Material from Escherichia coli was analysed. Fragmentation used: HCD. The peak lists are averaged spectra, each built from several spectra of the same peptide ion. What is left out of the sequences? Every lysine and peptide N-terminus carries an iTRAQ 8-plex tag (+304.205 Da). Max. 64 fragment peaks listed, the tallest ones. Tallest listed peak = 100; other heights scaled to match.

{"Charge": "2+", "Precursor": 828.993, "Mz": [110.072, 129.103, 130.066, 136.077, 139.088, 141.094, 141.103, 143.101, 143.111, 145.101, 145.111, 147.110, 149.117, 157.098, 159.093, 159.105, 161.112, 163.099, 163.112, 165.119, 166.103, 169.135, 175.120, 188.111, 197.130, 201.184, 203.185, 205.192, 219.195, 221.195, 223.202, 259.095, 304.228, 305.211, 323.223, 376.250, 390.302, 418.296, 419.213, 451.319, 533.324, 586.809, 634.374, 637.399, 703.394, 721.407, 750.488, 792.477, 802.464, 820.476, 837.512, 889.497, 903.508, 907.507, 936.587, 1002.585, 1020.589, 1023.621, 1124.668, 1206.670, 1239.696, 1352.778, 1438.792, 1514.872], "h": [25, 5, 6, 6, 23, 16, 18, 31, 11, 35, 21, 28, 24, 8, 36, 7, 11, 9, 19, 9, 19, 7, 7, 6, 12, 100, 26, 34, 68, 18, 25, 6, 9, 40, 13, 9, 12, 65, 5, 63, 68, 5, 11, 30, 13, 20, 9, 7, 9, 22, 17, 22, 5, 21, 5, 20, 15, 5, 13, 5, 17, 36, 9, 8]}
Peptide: IDTSVSLWK (0.99)
Modified residues: only the fixed ones
Chemical formula: C62[13C]14H125N17[15N]2O21
Theoretical neutral mass: 1655.9708 Da
Explained intensity: 42%
Cleavages seen: 8 of 8
Protein: Formate dehydrogenase, nitrate-inducible, iron-sulfur subunit (fdnH, P0AAJ3)
Residues whose order the peaks leave open: none
Assignments:
imm(W) 159.093
intact tag 305.211
a1 390.302
b1 418.296
y1 451.319
b2 533.324
b3 634.374
y2 637.399
b4-H2O 703.394
b4 721.407
y3 750.488
a5 792.477
b5-H2O 802.464
b5 820.476
y4 837.512
b6-H2O 889.497
b6 907.507
y5 936.587
b7-H2O 1002.585
b7 1020.589
y6 1023.621
y7 1124.668
b8 1206.670
y8 1239.696